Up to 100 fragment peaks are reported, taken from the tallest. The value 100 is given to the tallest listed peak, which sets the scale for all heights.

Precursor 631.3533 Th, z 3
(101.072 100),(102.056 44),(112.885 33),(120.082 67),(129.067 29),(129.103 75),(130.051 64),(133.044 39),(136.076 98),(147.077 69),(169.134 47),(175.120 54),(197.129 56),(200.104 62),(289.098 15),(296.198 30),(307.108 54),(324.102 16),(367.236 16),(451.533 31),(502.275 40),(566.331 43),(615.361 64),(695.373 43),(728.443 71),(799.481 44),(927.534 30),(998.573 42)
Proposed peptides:
1) PVVAAQEAQAQAILQQAR - 99%
PTMs: none | Theoretical neutral mass: 1891.0276 Da | Backbone bonds with an ion: 12 of 17 | Organism: Homo sapiens | Termini: one end was not made by the enzyme
Peak labels: 175.120 y1 +R, 502.275 y4 +QQA, 615.361 y5 +L, 728.443 y6 +I, 799.481 y7 +A, 927.534 y8 +Q, 998.573 y9 +A, 197.129 b2 +PV, 296.198 b3 +V, 367.236 b4 +A, 566.331 b6 +AQ, 695.373 b7 +E, 169.134 a2, 200.104 int. AQ, 101.072 Imm-Q, 102.056 Imm-E

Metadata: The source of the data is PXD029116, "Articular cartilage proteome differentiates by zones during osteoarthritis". Species: Homo sapiens. Sample details: material: articular cartilage; extract: deep zone. For digestion, trypsin was used. The measurements were made on Q Exactive.